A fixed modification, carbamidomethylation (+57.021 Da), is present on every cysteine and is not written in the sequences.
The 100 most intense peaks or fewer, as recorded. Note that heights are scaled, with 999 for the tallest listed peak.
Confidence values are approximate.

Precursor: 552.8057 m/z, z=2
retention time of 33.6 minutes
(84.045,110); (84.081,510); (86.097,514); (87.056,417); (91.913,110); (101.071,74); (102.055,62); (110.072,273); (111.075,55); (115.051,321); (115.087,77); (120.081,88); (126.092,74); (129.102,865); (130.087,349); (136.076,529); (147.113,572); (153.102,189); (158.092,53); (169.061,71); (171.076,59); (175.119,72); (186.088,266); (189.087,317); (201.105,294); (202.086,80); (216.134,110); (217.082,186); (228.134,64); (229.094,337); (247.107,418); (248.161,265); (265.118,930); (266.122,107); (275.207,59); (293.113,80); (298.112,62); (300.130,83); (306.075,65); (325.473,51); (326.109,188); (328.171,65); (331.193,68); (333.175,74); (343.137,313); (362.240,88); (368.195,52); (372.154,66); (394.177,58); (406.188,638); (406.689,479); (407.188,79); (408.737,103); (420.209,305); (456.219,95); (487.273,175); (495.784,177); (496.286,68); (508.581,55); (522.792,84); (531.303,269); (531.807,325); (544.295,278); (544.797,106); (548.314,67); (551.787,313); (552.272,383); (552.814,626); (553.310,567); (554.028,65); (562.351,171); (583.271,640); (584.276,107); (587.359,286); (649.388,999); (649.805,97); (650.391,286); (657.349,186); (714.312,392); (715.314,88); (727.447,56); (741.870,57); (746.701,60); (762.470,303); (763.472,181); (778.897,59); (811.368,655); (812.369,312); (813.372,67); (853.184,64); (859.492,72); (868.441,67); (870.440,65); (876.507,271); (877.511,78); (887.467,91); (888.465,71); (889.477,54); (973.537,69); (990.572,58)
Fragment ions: 147.113 y1 +K, 275.207 y2 +K, 362.240 y3 +S, 562.351 y5 +SL, 649.388 y6 +S, 762.470 y7 +L, 876.507 y8 +N, 990.572 y9 +N, 495.784 y9^2, 115.051 b1 +[Carbamyl]-A, 229.094 b2 +N, 343.137 b3 +N, 456.219 b4 +L, 129.102 y1-H2O, 130.087 y1-NH3, 859.492 y8-NH3, 973.537 y9-NH3, 487.273 y9-NH3^2, 326.109 b3-NH3, 87.056 a1, 544.295 p-NH3^2, 84.081 Imm-K-NH3, 86.097 Imm-L/I, 496.286 y9^2 isotope, 544.797 p-NH3^2 isotope, 650.391 y6 isotope, 763.472 y7 isotope, 877.511 y8 isotope
Peptide call: [Carbamyl]-ANNLSSLSKK
Match confidence: 0.99
From protein: Vesicle-trafficking protein SEC22b (SEC22B, O75396); Residues: 170-179; Species: Homo sapiens; Order taken from the database: S6-L7

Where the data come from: The biological material was derived from Homo sapiens. Experimental condition: strain: U2OS; treatment: hydroxyurea; time: 24 h; extract: His10-SUMO-2 conjugate purification (denaturing). The proteins underwent trypsin digestion. The peptide ions were fragmented by HCD.